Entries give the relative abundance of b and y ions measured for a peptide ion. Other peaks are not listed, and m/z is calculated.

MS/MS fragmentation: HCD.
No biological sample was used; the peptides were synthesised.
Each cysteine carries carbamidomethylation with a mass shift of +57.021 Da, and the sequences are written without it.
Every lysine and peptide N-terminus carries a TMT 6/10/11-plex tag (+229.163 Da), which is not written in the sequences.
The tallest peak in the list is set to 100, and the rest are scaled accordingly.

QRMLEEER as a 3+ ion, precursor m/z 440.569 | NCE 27
175.119=30 (y1)|257.669=11 (b2^2+)|304.162=59 (y2)|
358.229=5 (b1)|379.731=4 (b4^2+)|433.204=13 (y3)|
444.252=17 (b5^2+)|508.773=100 (b6^2+)|562.247=19 (y4)|
573.295=58 (b7^2+)|675.331=11 (y5)|806.371=8 (y6)

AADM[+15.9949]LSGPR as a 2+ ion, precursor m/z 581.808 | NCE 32
175.119=12 (y1)|272.172=19 (y2)|301.207=19 (b1)|
329.193=8 (y3)|372.244=8 (b2)|416.225=4 (y4)|
487.271=100 (b3)|634.307=9 (b4)|676.345=29 (y6)|
747.391=7 (b5)|791.372=3 (y7)|834.423=16 (b6)|
862.409=8 (y8)|891.444=15 (b7)

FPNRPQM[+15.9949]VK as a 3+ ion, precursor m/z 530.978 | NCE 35
372.721=57 (b4^2+)|376.276=51 (y1)|377.239=100 (b1)|
421.248=3 (b5^2+)|424.249=14 (y5^2+)|474.291=2 (b2)|
475.344=36 (y2)|485.277=6 (b6^2+)|558.795=2 (b7^2+)|
588.334=14 (b3)|607.847=30 (y8^2+)|622.380=8 (y3)|
744.435=3 (b4)|750.438=2 (y4)|847.491=6 (y5)|
1214.688=8 (y8)

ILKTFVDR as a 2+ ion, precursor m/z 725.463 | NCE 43
175.119=100 (y1)|290.146=7 (y2)|343.254=66 (b1)|
389.214=4 (y3)|456.338=25 (b2)|457.826=7 (b4^2+)|
531.360=10 (b5^2+)|536.283=9 (y4)|554.340=3 (y7^2+)|
580.894=3 (b6^2+)|637.330=9 (y5)|638.407=19 (b7^2+)|
813.596=5 (b3)|994.588=3 (y6)|1107.672=4 (y7)|
1275.808=13 (b7)

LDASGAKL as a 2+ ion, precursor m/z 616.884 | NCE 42
343.254=27 (b1)|458.281=100 (b2)|489.360=20 (y2)|
529.318=17 (b3)|551.337=7 (b7^2+)|616.350=13 (b4)|
673.372=17 (b5)|704.450=15 (y5)|744.409=16 (b6)|
775.488=34 (y6)|890.514=20 (y7)

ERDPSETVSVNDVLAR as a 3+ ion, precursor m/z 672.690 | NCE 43
175.119=100 (y1)|246.156=16 (y2)|258.161=33 (b2^2+)|
315.674=88 (b3^2+)|359.213=7 (b1)|359.240=13 (y3)|
364.200=3 (b4^2+)|393.727=17 (y7^2+)|407.716=9 (b5^2+)|
458.309=99 (y4)|472.238=42 (b6^2+)|515.314=5 (b2)|
522.762=37 (b7^2+)|572.296=18 (b8^2+)|573.336=12 (y5)|
601.822=11 (y11^2+)|615.812=34 (b9^2+)|630.341=20 (b3)|
665.346=6 (b10^2+)|687.378=31 (y6)|722.367=6 (b11^2+)|
779.881=29 (b12^2+)|786.447=14 (y7)|814.426=1 (b5)|
829.415=2 (b13^2+)|873.479=35 (y8)|943.468=7 (b6)|
972.547=11 (y9)|1044.516=4 (b7)|1073.595=6 (y10)|
1202.638=4 (y11)|1230.616=2 (b9)|1289.670=2 (y12)|
1386.722=8 (y13)

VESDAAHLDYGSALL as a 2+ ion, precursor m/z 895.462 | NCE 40
245.186=2 (y2)|329.239=12 (b1)|458.281=10 (b2)|
470.240=36 (b7^2+)|526.782=7 (b8^2+)|545.313=4 (b3)|
584.296=40 (b9^2+)|660.340=54 (b4)|665.827=2 (b10^2+)|
694.338=3 (b11^2+)|731.377=54 (b5)|802.414=100 (b6)|
939.473=4 (b7)

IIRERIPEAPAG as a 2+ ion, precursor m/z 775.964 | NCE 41
147.076=4 (y2)|244.129=100 (y3)|315.166=20 (y4)|
343.254=38 (b1)|456.338=19 (b2)|541.262=15 (y6)|
554.364=6 (b7^2+)|612.439=11 (b3)|618.885=55 (b8^2+)|
654.404=8 (b9^2+)|702.930=6 (b10^2+)|738.448=4 (b11^2+)|
741.482=15 (b4)|810.447=23 (y8)|897.583=8 (b5)|
939.489=13 (y9)|1095.591=3 (y10)|1208.675=4 (y11)|
1236.763=3 (b8)